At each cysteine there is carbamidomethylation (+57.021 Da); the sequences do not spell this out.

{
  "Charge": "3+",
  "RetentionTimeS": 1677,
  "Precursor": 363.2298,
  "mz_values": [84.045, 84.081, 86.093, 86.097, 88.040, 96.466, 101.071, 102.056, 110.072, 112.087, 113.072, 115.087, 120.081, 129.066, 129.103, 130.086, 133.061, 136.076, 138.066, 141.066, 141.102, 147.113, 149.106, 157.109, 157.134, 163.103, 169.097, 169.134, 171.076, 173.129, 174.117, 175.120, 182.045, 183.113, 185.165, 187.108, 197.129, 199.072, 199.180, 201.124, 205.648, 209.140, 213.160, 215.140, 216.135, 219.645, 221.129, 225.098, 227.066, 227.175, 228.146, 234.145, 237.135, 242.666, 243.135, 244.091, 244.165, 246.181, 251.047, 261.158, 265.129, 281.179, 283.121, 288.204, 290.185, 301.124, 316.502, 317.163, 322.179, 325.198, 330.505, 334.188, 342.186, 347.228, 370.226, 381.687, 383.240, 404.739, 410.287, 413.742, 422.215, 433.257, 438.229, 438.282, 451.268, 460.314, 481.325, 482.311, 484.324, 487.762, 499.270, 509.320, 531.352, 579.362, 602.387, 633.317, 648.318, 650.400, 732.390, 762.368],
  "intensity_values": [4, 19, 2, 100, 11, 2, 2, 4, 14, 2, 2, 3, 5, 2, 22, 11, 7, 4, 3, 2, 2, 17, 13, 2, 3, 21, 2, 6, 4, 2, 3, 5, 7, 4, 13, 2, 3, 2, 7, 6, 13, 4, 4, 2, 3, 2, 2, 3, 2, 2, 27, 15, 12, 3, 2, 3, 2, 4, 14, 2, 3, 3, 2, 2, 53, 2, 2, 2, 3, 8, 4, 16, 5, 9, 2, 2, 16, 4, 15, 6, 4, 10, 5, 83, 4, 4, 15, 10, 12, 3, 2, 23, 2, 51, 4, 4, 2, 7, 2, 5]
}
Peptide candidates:
1. RAPLAPVHVK - 0.99
Modified residues: none; Elemental formula: C50H86N16O11; Theoretical neutral mass: 1086.6662 Da; Precursor mass error: +1.3 ppm; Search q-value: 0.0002; Protein match: Saccharopine dehydrogenase (NAD(+), L-glutamate-forming) (WBGene00106812, A0A8R1UD23); Residues: 69-78; Neutral mass: 1086.668 Da
Assigned peaks: y1 = 147.113, y2 = 246.181, y3 = 383.240, y4 = 482.311, y5 = 579.362, y5++ = 290.185, y6 = 650.400, b2 = 228.146, b3 = 325.198, b3++ = 163.103, b4 = 438.282, b4++ = 219.645, b5 = 509.320, y1-H2O = 129.103, y1-NH3 = 130.086, a4 = 410.287, a5 = 481.325, internal-AP-CO = 141.102, internal-AP = 169.097, internal-PV-CO = 169.134, internal-PV = 197.129, internal-VH-CO = 209.140, internal-VH = 237.135, internal-PVH = 334.188, internal-PVHV = 433.257, Imm-K-NH3 = 84.081, Imm-L/I = 86.097, Imm-H = 110.072, Imm-R-NH3 = 112.087
Further peaks fit a co-eluting peptide: DM[Oxidation]SHAALISK, 3+, precursor 363.52. Ions: y2 = 234.145, y3 = 347.228, y4 = 460.314, y5 = 531.352, y6 = 602.387

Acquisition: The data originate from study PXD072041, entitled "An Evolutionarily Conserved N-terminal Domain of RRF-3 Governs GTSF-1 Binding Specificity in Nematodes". Organisms in this study: Caenorhabditis briggsae and Pristionchus pacificus. Experimental condition: material: whole animals (gravid adults); genotype: wild type; treatment: IgG control (rabbit IgG); time: adult; extract: immunoprecipitation. The digest was prepared with trypsin. Instrument = Q Exactive Plus; fragmentation = HCD.